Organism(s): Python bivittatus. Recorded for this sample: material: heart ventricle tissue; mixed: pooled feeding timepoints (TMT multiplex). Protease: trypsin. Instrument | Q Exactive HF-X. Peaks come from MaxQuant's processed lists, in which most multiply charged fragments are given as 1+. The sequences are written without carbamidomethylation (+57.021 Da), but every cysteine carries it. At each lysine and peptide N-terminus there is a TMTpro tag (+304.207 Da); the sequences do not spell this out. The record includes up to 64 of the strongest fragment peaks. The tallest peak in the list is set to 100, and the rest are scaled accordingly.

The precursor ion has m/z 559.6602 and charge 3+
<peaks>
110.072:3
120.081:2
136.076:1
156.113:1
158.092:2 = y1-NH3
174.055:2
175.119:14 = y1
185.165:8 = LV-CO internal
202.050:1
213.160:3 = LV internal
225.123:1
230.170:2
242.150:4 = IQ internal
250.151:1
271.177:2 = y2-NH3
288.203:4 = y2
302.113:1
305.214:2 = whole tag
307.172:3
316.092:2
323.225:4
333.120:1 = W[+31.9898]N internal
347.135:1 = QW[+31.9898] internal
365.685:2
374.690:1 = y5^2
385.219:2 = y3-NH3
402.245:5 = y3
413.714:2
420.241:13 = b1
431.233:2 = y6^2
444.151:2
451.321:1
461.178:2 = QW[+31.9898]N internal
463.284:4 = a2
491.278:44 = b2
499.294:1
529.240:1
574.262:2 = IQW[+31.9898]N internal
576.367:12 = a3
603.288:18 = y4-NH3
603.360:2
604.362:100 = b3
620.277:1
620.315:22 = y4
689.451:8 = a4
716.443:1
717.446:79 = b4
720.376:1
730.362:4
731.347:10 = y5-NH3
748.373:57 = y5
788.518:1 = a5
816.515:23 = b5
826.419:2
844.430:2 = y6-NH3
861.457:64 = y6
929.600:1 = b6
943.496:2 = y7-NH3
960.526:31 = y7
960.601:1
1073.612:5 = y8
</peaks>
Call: DALLVIQW[+31.9898]NIR [strong, 90%]
Mods: dioxidation on W8 | Elemental formula: C70[13C]7H126N18[15N]2O21 | Monoisotopic mass: 1675.9582 Da | Intensity explained: 92% | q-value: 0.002 | From protein: Myosin heavy chain, cardiac muscle isoform isoform X3 (LOC103050634, A0A9F2QWV4) | Residues: 899-909 | Species: Python bivittatus | Precursor neutral mass: 1675.959 Da